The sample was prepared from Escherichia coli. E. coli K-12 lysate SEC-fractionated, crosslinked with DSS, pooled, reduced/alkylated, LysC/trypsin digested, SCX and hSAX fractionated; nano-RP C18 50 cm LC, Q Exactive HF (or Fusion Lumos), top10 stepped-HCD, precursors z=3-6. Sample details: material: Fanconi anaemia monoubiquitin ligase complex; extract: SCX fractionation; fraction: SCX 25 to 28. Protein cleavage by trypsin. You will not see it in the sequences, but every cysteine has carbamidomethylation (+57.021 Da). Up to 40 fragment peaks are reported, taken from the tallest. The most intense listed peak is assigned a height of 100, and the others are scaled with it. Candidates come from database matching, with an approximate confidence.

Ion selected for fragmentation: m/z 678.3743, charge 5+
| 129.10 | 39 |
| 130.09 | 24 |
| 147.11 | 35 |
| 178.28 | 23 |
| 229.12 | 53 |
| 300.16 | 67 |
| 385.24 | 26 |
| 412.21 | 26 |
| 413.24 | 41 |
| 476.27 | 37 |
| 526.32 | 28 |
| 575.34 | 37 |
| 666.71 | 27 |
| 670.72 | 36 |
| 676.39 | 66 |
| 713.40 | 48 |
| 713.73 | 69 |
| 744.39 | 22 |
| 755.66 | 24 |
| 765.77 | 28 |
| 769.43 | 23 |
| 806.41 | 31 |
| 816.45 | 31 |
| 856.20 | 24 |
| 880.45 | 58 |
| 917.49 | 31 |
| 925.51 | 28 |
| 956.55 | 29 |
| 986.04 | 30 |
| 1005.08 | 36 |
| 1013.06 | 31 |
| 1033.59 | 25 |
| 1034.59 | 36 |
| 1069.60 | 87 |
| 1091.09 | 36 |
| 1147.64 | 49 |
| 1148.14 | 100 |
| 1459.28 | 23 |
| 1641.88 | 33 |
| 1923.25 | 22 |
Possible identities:
  IDAIIKPFKLDDVREALAEVGITGM(+15.99)TVTEVK - 90%
Monoisotopic mass: 3386.8371 Da; Precursor error: -0.6 ppm; Matched intensity: 65%; Cleavages seen: 13 of 30; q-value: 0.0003; From protein: Nitrogen regulatory protein P-II 1 (glnB, P0A9Z3); Position in protein: 4-34; Protein's organism: Escherichia coli; Observed mass: 3386.835 Da; Stretches of unproven order: I1-D2, K6-A18, V20-G21, I22-T23, T28-V30
Peak labels: y1 at 147.11; y4 at 476.27; y5 at 575.34; y6 at 676.39; y7^2 at 412.21; y8 at 880.45; b2 at 229.12; b3 at 300.16; b4 at 413.24; b5 at 526.32; b18^2 at 1005.08; b19^2 at 1069.60; b19^3 at 713.40; b21^2 at 1147.64; y1-H2O at 129.10; y1-NH3 at 130.09; y8-CH4SO at 816.45; y9-CH4SO at 917.49; a4 at 385.24; b19^3 iso1 at 713.73; b21^2 iso1 at 1148.14